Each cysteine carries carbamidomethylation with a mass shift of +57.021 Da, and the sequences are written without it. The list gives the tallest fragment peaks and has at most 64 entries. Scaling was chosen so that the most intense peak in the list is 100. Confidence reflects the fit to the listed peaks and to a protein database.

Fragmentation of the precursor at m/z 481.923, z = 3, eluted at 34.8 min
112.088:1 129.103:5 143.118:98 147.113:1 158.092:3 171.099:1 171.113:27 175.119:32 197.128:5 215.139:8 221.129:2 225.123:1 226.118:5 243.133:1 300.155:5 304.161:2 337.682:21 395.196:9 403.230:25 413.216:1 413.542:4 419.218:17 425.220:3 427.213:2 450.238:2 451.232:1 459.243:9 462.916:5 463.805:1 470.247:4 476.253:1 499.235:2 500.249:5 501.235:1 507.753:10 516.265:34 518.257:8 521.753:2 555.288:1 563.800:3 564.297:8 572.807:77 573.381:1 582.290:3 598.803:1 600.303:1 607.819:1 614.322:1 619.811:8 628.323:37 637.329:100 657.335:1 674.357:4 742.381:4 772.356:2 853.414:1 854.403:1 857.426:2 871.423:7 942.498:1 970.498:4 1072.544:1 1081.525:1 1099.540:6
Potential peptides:
#1 GLELNKDRDVER (very high)
Modified residues: none; Formula: C59H102N20O22; Organism: Homo sapiens
Interpreted peaks:
mz,ion
637.329,y10^2
143.118,a2
572.807,y9^2
628.323,y10-H2O^2
516.265,y8^2
175.119,y1
171.113,b2
403.230,y3
337.682,y5^2
507.753,y8-NH3^2
459.243,y7^2
395.196,y6^2
564.297,y9-NH3^2
518.257,y4
215.139,int LE-CO
462.916,y11^3
300.155,b3
500.249,y4-H2O
674.357,y5
425.220,y10^3
158.092,y1-NH3
563.800,y9-H2O^2
772.356,y6-NH3
450.238,y7-H2O^2
304.161,y2
657.335,y5-NH3
112.088,R-NH3 immonium
501.235,y4-NH3
243.133,int LE
225.123,int LE-H2O

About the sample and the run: Sampled organism(s): Homo sapiens. The data were collected using HCD fragmentation.